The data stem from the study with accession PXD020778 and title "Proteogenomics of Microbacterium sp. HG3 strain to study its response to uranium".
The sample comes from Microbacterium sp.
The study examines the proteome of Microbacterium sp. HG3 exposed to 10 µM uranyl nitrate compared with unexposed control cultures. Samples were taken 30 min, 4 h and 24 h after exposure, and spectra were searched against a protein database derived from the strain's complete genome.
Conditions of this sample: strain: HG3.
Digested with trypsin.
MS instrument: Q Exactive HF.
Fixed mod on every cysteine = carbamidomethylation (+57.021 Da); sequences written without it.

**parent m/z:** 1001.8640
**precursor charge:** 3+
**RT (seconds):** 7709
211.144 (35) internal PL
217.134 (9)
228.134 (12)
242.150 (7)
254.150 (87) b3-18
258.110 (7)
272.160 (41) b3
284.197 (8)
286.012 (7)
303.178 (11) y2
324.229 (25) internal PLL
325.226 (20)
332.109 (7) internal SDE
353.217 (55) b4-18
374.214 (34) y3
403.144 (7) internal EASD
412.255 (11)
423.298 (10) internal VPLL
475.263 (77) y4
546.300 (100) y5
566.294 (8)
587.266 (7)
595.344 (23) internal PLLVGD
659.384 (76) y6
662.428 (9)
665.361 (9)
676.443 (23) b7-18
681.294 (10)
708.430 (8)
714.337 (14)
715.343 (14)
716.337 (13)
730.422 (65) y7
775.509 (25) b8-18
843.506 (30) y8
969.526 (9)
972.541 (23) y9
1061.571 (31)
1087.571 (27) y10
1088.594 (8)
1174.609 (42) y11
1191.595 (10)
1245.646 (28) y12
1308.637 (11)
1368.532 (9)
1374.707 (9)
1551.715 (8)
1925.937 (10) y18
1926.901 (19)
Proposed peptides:
#1 GLTVPLLVGDLPFGSYEASDELAIATAQR - 99%
Elemental formula: C135H215N33O44
Calculated mass: 3002.5601 Da
Precursor error: +3.4 ppm
Share of listed intensity explained: 75%
Bonds covered: 13 of 28
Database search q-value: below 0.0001
Observed mass: 3002.570 Da